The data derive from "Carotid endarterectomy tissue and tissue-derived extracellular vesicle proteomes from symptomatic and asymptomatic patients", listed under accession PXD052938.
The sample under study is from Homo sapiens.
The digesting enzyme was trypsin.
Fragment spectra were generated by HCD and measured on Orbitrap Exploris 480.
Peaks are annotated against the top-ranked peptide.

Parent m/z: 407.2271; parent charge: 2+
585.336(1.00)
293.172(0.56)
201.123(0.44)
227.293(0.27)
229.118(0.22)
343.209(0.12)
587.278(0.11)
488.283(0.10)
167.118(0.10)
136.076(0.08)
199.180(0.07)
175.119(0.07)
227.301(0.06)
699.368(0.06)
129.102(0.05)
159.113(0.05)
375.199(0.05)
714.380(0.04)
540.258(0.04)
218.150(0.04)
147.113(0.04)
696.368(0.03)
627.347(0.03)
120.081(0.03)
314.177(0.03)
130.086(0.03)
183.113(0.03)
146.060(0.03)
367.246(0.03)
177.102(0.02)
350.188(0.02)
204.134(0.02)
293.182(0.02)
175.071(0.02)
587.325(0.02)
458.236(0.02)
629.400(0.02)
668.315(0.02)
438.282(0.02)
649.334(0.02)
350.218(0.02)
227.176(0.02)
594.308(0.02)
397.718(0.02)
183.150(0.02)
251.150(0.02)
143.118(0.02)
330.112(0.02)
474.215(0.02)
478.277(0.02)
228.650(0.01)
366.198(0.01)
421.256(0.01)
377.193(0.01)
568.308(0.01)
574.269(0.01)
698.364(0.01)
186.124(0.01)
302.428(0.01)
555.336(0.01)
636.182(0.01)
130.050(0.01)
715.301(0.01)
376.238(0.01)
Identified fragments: [(175.119, "y1"), (201.123, "a2"), (228.650, "y4++"), (229.118, "b2"), (293.172, "y5++"), (343.209, "y3"), (438.282, "y4-H2O"), (585.336, "y5")]
Top hit: EVEIPAR, 0.45; VEEIPAR, 0.15